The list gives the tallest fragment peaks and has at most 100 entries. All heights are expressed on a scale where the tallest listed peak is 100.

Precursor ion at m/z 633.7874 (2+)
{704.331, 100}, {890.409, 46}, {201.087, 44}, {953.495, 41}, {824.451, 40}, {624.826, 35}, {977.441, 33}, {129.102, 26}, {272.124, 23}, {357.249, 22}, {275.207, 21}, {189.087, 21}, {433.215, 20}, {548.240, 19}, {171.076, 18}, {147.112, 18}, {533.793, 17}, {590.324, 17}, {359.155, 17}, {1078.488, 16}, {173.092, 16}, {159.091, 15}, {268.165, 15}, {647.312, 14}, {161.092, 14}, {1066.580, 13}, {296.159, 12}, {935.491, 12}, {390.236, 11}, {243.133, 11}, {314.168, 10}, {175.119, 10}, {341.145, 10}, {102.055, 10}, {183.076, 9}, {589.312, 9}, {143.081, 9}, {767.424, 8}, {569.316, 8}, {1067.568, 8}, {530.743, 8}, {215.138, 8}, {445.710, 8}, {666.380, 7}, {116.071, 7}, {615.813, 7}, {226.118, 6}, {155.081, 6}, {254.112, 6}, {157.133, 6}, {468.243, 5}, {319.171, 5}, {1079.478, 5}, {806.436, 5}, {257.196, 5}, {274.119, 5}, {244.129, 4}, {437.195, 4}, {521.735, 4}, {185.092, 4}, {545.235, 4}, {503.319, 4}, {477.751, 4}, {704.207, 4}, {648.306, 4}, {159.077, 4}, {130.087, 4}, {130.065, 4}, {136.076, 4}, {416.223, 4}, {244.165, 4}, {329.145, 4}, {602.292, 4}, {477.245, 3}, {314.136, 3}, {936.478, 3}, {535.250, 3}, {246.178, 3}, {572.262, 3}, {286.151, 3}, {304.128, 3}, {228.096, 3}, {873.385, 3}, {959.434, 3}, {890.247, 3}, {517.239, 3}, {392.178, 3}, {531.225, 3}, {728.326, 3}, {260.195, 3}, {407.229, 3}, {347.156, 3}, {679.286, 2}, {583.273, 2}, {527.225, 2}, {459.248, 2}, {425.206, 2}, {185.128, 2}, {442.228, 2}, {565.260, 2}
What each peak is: 175.12 y1, 319.17 y3, 433.22 y4, 548.24 y5, 647.31 y6, 704.33 y7, 890.41 y8, 445.71 y8++, 977.44 y9, 1078.49 y10, 189.09 b2, 873.39 y8-NH3, 437.20 y8-NH3++, 959.43 y9-H2O, 530.74 y10-H2O++, 171.08 b2-H2O, 272.12 b3-H2O, 359.16 b4-H2O, 545.24 b5-H2O, 161.09 a2, 329.15 internal-VDN, 159.09 imm(W)
Top hit: STTSWGVDNGSR (0.99)
Precursor mass error: -2.7 ppm; Share of listed intensity explained: 38%; Bond coverage: 9 of 11; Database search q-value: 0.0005; Measured neutral mass: 1265.560 Da; Residues the ladder does not order: S1-T2, G10-S11
Likely interfering peptide: EAIEGTYIDKK/2 at m/z 633.83, with 147.11 y1, 201.09 b2, 275.21 y2, 314.17 b3, 390.24 y3, 503.32 y4, 666.38 y5, 767.42 y6, 824.45 y7, 953.50 y8, 1066.58 y9

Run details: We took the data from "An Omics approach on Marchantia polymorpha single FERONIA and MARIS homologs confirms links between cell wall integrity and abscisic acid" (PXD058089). The analysed material came from Marchantia polymorpha. Experimental condition: run type: fraction series; material: thallus with rhizoids; pooled conditions: Tak-1, Tak-2, Mpfer-1, Mpmri-1; extract: strong cation exchange fractionation; fraction: SCX fraction 5. Peptides were produced with trypsin as the protease. Instrument: Q Exactive Plus; fragmentation: HCD.